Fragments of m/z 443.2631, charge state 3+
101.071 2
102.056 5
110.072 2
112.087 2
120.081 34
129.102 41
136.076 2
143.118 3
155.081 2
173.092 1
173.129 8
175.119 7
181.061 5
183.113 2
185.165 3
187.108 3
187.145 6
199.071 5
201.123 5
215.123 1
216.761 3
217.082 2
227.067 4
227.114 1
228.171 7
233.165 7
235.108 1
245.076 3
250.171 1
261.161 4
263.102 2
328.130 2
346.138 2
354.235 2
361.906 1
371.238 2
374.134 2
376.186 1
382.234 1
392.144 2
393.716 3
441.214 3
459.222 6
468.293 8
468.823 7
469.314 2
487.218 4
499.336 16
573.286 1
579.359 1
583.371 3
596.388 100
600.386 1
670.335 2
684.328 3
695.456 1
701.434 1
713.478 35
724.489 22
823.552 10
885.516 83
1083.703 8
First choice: EDFIVKPPVRK [almost certain]
Precursor mass error: +1.1 ppm | Protein: Cytoplasmic dynein 1 light intermediate chain 2 (DYNC1LI2, O43237) | Position in protein: 337-347 | Neutral mass: 1326.767 Da | Order not shown by the fragments: E1-D2, P8-K11
Ions assigned:
101.071 2 unknown
102.056 5 a1
110.072 2 unknown
112.087 2 R-17 immonium
120.081 34 F immonium
129.102 41 y1-18
136.076 2 unknown
143.118 3 unknown
155.081 2 unknown
173.092 1 unknown
173.129 8 unknown
175.119 7 unknown
181.061 5 unknown
183.113 2 unknown
185.165 3 unknown
187.108 3 unknown
187.145 6 unknown
199.071 5 unknown
201.123 5 unknown
215.123 1 unknown
216.761 3 unknown
217.082 2 a2
227.067 4 b2-18
227.114 1 unknown
228.171 7 VK internal
233.165 7 FI-28 internal
235.108 1 DF-28 internal
245.076 3 b2
250.171 1 y4^2+
261.161 4 FI internal
263.102 2 DF internal
328.130 2 unknown
346.138 2 unknown
354.235 2 y6-17^2+
361.906 1 y9^3+
371.238 2 unknown
374.134 2 b3-18
376.186 1 DFI internal
382.234 1 unknown
392.144 2 b3
393.716 3 unknown
441.214 3 unknown
459.222 6 unknown
468.293 8 unknown
468.823 7 y8^2+
469.314 2 unknown
487.218 4 b4-18
499.336 16 y4
573.286 1 unknown
579.359 1 y5-17
583.371 3 unknown
596.388 100 y5
600.386 1 unknown
670.335 2 unknown
684.328 3 unknown
695.456 1 unknown
701.434 1 unknown
713.478 35 unknown
724.489 22 y6
823.552 10 y7
885.516 83 unknown
1083.703 8 y9

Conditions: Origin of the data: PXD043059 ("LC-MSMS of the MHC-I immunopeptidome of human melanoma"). Taxonomy: Homo sapiens. Peptides analyzed as is, no protease digest. The experiment used orbitrap as its mass spectrometer.